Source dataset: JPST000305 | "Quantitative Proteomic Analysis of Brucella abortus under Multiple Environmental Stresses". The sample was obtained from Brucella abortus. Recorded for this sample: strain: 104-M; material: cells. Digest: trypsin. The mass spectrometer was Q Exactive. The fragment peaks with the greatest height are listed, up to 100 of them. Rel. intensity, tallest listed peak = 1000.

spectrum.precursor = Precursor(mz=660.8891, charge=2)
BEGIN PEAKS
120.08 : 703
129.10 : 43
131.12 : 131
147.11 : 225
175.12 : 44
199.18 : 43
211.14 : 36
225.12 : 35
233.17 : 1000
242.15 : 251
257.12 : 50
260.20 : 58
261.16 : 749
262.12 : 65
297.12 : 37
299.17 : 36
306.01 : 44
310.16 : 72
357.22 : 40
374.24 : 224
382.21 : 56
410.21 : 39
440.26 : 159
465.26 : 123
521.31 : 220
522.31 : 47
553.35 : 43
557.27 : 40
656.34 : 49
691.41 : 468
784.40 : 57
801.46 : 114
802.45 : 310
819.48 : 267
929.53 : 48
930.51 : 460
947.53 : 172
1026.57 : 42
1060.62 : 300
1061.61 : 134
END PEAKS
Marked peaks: 260.20 [y2 +LK]; 521.31 [y4 +FN]; 691.41 [y6 +GL]; 819.48 [y7 +Q]; 1060.62 [y9 +LQ]; 261.16 [b2 +LF]; 374.24 [b3 +L]; 947.53 [b8]; 129.10 [y1-H2O]; 357.22 [y3-NH3]; 802.45 [y7-NH3]; 522.31 [y9-NH3²⁺]; 929.53 [b8-H2O]; 930.51 [b8-NH3]; 233.17 [a2]; 242.15 [int LQ]; 257.12 [int QQ]; 262.12 [int FN]; 299.17 [int QGL]; 120.08 [imm F]
Candidates:
* LFLQQGLFNLK (99%)
Modified residues: none; Molecular formula: C64H101N15O15; Precursor mass error: +2.6 ppm; Protein: DUF2195 domain-containing protein (BruAb2_0158, Q579T2); Position in protein: 97-107; Species: Brucella abortus; Measured neutral mass: 1319.764 Da; Residues whose order the peaks leave open: L1-F2, G6-L7, L10-K11